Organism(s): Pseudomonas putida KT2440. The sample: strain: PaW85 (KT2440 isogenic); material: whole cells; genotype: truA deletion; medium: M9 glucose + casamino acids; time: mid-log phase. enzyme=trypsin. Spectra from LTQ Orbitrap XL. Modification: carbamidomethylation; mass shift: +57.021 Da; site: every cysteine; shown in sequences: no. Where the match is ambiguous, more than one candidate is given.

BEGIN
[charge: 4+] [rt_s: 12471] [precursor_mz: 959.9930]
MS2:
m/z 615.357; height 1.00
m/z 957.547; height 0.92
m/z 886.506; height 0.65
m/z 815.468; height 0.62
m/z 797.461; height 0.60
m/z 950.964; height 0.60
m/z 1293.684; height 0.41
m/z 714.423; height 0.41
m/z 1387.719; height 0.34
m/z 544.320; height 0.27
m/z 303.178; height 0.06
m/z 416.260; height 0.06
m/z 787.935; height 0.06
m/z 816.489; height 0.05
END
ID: KIWVGNVPVGGDAPIAVQSMTNTDTNDVAATVAQIQR
Probability correct: 90%
PTMs: none; Chemical formula: C165H270N48O55S; Theoretical neutral mass: 3835.9527 Da; Explained intensity: 84%; Cleavages seen: 11 of 36; Protein match: 4-hydroxy-3-methylbut-2-en-1-yl diphosphate synthase (flavodoxin) (ispG, Q88PJ7); Protein's organism: Pseudomonas putida; Order not shown by the fragments: K1-V7, P8-A13, P14-A16, V17-V28, Q36-R37
Explained peaks: y5 = 615.357, y9 = 957.547, y8 = 886.506, y7 = 815.468, b7 = 797.461, b13 = 1293.684, y6 = 714.423, y4 = 544.320, y2 = 303.178, y3 = 416.260, b16++ = 787.935